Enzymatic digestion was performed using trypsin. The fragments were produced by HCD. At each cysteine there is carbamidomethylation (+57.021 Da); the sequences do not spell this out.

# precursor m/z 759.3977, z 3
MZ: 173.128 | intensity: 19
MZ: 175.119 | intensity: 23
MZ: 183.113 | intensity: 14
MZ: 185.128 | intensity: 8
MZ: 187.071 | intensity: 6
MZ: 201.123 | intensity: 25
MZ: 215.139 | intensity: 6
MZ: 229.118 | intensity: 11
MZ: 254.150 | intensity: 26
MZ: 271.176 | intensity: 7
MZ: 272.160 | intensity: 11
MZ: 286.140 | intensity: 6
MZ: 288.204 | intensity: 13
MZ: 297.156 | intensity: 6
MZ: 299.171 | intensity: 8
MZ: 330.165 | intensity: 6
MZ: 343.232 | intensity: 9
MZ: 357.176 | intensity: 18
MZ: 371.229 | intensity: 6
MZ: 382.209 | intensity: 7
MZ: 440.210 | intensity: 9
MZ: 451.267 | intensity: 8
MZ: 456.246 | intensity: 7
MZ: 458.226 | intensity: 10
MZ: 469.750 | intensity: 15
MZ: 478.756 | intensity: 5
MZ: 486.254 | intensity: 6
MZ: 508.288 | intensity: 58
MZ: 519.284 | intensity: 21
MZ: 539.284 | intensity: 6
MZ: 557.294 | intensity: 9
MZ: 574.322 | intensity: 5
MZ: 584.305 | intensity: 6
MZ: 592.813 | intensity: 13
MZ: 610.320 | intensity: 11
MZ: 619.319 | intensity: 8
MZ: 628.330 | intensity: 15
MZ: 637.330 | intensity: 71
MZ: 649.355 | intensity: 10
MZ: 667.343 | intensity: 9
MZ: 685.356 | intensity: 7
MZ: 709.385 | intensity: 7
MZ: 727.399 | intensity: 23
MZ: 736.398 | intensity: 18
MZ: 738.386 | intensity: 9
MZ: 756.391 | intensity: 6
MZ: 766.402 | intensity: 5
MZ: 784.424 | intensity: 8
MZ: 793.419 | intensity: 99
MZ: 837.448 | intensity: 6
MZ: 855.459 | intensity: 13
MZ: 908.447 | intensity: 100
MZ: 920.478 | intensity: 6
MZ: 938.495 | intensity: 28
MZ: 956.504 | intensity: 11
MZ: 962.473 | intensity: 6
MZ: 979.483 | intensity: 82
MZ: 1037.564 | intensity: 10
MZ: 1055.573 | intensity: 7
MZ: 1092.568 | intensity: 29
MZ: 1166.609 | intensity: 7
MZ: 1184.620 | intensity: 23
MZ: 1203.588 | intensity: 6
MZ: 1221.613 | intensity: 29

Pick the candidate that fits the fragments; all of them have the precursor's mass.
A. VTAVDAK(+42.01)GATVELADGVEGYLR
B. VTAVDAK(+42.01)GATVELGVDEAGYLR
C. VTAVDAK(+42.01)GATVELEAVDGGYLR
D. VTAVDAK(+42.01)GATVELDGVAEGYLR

It's A: VTAVDAK(+42.01)GATVELADGVEGYLR.

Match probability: 90%
Explained peaks:
173.128: a2
175.119: y1
183.113: b2-H2O
185.128: internal LA
187.071: internal DA
201.123: b2
229.118: internal VE
254.150: b3-H2O
271.176: y2-NH3
272.160: b3
286.140: internal AVD
288.204: y2
299.171: internal AK(+42.01)G
330.165: internal TVE
343.232: a4
357.176: internal DAK(+42.01)
371.229: b4
451.267: y3
456.246: internal VDAK(+42.01)
469.750: b10-H2O++
478.756: b10++
486.254: b5
508.288: y4
519.284: b11-H2O++
539.284: b6-H2O
557.294: b6
592.813: b12++
619.319: y5-H2O
637.330: y5
649.355: b13++
709.385: b7-H2O
727.399: b7
736.398: y6
766.402: b8-H2O
784.424: b8
793.419: y7
837.448: b9-H2O
855.459: b9
908.447: y8
938.495: b10-H2O
956.504: b10
979.483: y9
1037.564: b11-H2O
1055.573: b11
1092.568: y10
1166.609: b12-H2O
1184.620: b12
1221.613: y11